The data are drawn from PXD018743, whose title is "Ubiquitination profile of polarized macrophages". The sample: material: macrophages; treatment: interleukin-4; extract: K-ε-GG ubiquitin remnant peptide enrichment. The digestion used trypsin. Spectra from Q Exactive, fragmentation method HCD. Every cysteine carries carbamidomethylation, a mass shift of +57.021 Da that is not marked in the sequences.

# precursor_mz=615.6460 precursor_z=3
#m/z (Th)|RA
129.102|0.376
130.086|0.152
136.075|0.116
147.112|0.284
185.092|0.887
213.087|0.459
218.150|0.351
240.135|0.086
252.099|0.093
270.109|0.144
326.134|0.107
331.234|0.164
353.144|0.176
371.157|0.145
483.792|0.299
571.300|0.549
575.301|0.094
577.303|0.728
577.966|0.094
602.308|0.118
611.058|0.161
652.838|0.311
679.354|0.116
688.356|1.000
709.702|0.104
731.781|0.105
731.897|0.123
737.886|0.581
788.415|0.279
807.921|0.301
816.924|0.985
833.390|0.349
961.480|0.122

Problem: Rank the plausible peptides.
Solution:
* DPGTVATK[GG]KEEEDLAK: high, 95%

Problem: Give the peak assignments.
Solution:
y1-H2O+	129.102
y1-NH3+	130.086
y1+	147.112
a2+	185.092
b2+	213.087
y2+	218.150
b3-H2O+	252.099
b3+	270.109
y3+	331.234
b4-H2O+	353.144
b4+	371.157
b10++	571.300
y5+	575.301
y15+++	577.303
y9++	602.308
y10++	652.838
y11-H2O++	679.354
y11++	688.356
y12++	737.886
y13++	788.415
y14-H2O++	807.921
y14++	816.924
y7+	833.390
y8+	961.480